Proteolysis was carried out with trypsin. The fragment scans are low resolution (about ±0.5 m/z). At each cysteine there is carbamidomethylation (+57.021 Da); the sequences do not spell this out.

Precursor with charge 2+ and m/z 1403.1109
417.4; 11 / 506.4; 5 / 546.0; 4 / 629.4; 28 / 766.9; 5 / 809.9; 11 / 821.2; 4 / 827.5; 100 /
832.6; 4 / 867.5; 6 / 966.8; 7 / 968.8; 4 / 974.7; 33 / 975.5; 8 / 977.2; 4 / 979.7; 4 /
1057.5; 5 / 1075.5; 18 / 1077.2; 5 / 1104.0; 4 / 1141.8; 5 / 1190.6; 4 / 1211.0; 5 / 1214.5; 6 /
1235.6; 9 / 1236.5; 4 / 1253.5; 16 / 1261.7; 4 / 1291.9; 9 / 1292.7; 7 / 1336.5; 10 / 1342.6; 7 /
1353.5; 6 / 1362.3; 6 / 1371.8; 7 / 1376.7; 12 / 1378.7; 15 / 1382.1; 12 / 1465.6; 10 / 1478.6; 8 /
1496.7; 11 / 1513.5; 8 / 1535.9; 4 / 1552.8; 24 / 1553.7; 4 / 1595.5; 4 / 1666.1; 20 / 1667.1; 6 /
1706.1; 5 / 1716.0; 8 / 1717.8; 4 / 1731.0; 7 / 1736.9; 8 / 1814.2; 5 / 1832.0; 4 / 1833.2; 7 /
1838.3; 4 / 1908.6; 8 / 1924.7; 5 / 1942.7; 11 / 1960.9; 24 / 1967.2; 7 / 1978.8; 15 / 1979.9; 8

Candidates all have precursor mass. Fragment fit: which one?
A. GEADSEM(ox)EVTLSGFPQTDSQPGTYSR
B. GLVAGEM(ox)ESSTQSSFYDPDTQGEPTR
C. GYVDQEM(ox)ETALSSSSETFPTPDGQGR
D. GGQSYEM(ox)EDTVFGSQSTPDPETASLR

Answer: C

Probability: 99%
Fragment annotation: {"y4": 417.4, "y6": 629.4, "y8": 827.5, "y9": 974.7, "y10": 1075.5, "y12": 1291.9, "y13": 1378.7, "y14": 1465.6, "y15": 1552.8, "y16": 1666.1, "y17": 1736.9, "b11": 1253.5, "b16": 1731.0, "b17": 1832.0, "b18": 1978.8, "b11-H2O": 1235.6, "b14-H2O": 1496.7, "b18-H2O": 1960.9, "y9+i": 975.5, "y12+i": 1292.7, "y15+i": 1553.7, "y16+i": 1667.1, "b18+i": 1979.9}